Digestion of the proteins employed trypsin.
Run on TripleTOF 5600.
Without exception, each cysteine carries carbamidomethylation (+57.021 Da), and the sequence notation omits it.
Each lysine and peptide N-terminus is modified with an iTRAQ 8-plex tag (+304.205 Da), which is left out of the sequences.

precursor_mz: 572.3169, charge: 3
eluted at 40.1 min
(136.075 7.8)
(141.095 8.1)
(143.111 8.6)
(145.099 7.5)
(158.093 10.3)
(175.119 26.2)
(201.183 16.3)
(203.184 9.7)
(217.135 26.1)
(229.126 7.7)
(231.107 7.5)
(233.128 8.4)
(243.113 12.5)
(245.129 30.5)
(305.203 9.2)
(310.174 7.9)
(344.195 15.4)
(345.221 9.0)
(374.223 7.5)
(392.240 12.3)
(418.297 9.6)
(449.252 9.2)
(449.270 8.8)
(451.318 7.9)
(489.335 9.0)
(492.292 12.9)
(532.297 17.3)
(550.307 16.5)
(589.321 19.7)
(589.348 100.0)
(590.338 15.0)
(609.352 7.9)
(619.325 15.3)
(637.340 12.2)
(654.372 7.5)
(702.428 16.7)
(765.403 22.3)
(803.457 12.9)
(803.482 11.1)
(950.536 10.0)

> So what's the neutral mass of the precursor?
Neutral mass = 3 × (m/z − 1.00728) = 1713.929 Da.

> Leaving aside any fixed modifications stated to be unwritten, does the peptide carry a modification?
No, nothing to report.

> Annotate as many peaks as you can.
175.12 = y1 +R, 345.22 = y3 +VA, 492.29 = y4 +F, 589.35 = y5 +P, 702.43 = y6 +L, 803.48 = y7 +T, 950.54 = y8 +F, 392.24 = b1 +S, 449.27 = b2 +G, 550.31 = b3 +T, 637.34 = b4 +S, 765.40 = b5 +Q, 158.09 = y1-NH3, 229.13 = y2-NH3, 532.30 = b3-H2O, 619.33 = b4-H2O, 609.35 = a4, 217.14 = int. PF-CO, 245.13 = int. PF, 344.20 = int. PFV

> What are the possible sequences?
SGTSQFTLPFVAR
Confidence: secure, 99%

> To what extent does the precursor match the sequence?
A theoretical m/z of 572.3192 puts the error at -4.0 ppm.

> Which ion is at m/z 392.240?
m/z 392.240 is due to b1, that is, the first residue (S), charge 1+.

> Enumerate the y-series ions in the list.
y1, y3, y4, y5, y6, y7 and y8.

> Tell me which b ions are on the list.
b1, b2, b3, b4 and b5.